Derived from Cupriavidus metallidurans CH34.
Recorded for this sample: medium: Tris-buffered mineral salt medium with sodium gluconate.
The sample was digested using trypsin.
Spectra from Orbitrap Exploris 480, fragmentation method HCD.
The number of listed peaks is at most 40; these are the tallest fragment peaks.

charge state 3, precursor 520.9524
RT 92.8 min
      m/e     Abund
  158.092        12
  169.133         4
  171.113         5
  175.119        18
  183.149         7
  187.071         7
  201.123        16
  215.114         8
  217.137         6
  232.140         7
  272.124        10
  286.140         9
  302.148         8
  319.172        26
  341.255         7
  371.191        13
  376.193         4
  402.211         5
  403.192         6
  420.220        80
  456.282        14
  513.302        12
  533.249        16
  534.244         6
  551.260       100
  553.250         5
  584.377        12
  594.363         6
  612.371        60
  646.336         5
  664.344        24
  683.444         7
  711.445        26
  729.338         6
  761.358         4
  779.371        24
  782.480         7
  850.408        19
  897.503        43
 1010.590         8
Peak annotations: {"y1": 175.119, "y2": 232.140, "y3": 319.172, "y4": 420.220, "y5": 551.260, "y6": 664.344, "y7": 779.371, "y8": 850.408, "b3": 341.255, "b4": 456.282, "b5": 513.302, "b6": 612.371, "b7": 711.445, "b8": 782.480, "b9": 897.503, "b10": 1010.590, "y1-NH3": 158.092, "y2-NH3": 215.114, "y3-NH3": 302.148, "y4-H2O": 402.211, "y4-NH3": 403.192, "y5-H2O": 533.249, "y6-H2O": 646.336, "y7-H2O": 761.358, "b6-H2O": 594.363, "a6": 584.377, "a7": 683.444, "internal VA": 171.113, "internal AD": 187.071, "internal VDG": 272.124, "internal VAD": 286.140, "internal VDGV": 371.191}
Best match: KLVDGVVADIMTSGR
Confidence: 99%
Close rivals: none in contention
Monoisotopic mass: 1559.8341 Da | Mass error: +0.8 ppm | Backbone bonds with an ion: 12 of 14 | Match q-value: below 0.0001